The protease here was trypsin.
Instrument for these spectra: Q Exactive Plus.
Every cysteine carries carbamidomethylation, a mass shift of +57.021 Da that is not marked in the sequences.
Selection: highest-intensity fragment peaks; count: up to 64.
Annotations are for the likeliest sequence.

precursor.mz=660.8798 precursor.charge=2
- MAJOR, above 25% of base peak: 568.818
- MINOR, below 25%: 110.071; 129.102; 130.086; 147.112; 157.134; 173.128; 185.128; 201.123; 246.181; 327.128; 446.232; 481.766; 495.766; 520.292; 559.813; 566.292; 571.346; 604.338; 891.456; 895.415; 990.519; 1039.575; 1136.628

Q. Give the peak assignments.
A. {"147.112": "y1", "246.181": "y2", "571.346": "y5", "1039.575": "y9", "520.292": "y9 2+", "1136.628": "y10", "568.818": "y10 2+", "604.338": "y11 2+", "185.128": "b2", "129.102": "y1-H2O", "130.086": "y1-NH3", "559.813": "y10-H2O 2+", "157.134": "a2", "566.292": "int(PPNEK)"}

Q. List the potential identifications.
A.
- LAPPNEKPEVVK, probability 99%